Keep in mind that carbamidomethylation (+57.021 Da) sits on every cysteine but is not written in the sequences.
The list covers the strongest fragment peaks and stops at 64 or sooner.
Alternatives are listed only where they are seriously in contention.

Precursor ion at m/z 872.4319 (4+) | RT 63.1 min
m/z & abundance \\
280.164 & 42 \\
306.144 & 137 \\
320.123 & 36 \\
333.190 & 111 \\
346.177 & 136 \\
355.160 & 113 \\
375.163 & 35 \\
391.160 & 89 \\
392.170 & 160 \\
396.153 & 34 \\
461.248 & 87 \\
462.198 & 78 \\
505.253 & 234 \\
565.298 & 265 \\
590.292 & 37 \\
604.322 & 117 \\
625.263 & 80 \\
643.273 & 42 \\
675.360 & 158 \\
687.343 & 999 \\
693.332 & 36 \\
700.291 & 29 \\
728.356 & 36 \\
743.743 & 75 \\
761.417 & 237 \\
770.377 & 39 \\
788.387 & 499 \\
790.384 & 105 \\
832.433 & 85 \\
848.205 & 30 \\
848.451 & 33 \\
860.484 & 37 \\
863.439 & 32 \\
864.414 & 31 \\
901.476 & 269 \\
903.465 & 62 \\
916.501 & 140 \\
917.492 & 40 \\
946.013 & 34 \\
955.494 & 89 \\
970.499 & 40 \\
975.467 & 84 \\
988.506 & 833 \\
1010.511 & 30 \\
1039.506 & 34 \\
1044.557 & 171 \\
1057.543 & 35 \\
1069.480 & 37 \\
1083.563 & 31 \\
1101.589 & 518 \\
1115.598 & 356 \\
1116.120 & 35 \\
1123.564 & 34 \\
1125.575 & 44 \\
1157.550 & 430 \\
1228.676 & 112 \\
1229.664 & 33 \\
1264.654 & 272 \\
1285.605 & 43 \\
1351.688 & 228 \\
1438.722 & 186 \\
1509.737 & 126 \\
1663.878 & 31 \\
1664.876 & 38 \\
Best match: AKAGVETTTPSKQSNN(+0.98)KYAASSYLSLTPEQWK [30%] or AKAGVETTTPSKQSN(+0.98)NKYAASSYLSLTPEQWK [25%] or AKAGVETTTPSKQ(+0.98)SNNKYAASSYLSLTPEQWK [20%] or AKAGVETTTPSKQSNNKYAASSYLSLTPEQWK picked at isotope +1 [10%]
Observed mass: 3485.698 Da
Interpreted peaks under the best match: 333.190 (y(2) +WK) | 461.248 (y(3) +Q) | 590.292 (y(4) +E) | 687.343 (y(5) +P) | 788.387 (y(6) +T) | 901.476 (y(7) +L) | 988.506 (y(8) +S) | 1101.589 (y(9) +L) | 1264.654 (y(10) +Y) | 1351.688 (y(11) +S) | 1438.722 (y(12) +S) | 1509.737 (y(13) +A) | 770.377 (y(6)-H2O) | 970.499 (y(8)-H2O) | 863.439 (b(17)-H2O^2) | 306.144 (internal-YAA) | 355.160 (internal-PEQ)

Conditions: This sample is of Homo sapiens origin. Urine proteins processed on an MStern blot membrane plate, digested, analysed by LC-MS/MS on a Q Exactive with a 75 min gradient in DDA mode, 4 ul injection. Experimental condition: material: urine; method: MStern blot, Q Exactive, 75 min gradient, DDA. Peptides were fragmented with HCD.